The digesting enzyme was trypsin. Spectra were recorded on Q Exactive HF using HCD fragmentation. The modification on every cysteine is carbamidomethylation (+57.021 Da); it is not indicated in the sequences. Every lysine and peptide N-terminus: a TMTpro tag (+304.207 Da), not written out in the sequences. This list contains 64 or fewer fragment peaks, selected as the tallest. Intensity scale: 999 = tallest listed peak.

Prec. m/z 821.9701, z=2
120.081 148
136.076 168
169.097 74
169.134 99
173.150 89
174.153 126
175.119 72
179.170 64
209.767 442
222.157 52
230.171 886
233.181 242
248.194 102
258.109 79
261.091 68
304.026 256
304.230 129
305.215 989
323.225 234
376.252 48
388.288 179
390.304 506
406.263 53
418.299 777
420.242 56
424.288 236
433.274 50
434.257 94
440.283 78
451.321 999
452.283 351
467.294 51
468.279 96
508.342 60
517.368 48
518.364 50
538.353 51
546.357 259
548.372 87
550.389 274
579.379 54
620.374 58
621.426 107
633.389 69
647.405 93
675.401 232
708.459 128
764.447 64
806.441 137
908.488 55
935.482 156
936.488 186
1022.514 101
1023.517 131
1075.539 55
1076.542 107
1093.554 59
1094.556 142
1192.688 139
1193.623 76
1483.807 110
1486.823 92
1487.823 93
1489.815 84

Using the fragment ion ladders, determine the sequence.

The precursor ion (m/z 821.9701, charge 2+) has a neutral mass of 1641.926 Da.

y ladder as read from the C-terminus, with water plus a proton (19.018) as the base:
y1 451.321: +432.303 = K(+304.21)
y2 550.389: +99.068 = V
y3 621.426: +71.037 = A
y4 708.459: +87.033 = S
What is left from the last y ion to MH+: 934.47 = a stretch of undetermined residues

Take a proton (1.007) as the start and read the b series from the N-terminus:
b1 418.299: +417.292 = L/I with the terminal +304.21
b2 546.357: +128.058 = Q
b3 675.401: +129.044 = E
b4 806.441: +131.040 = M
b5 935.482: +129.041 = E
b6 1022.514: +87.032 = S
b7 1093.554: +71.040 = A
What remains between the final b ion and the whole peptide (MH+, less water)? 531.37 = a gap (could be K(+304.21) + V, in either order)

So the match is LQEMESAVK, and its mass works out to 1641.926 Da. The masses do not tell L from I, so that choice is not read from the ladders.

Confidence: high, 99%
Marked peaks: 305.215 is cleaved tag; 390.304 is a1; 418.299 is b1; 451.321 is y1; 518.364 is a2; 546.357 is b2; 550.389 is y2; 621.426 is y3; 647.405 is a3; 675.401 is b3; 708.459 is y4; 806.441 is b4; 935.482 is b5; 1022.514 is b6; 1075.539 is b7-H2O; 1093.554 is b7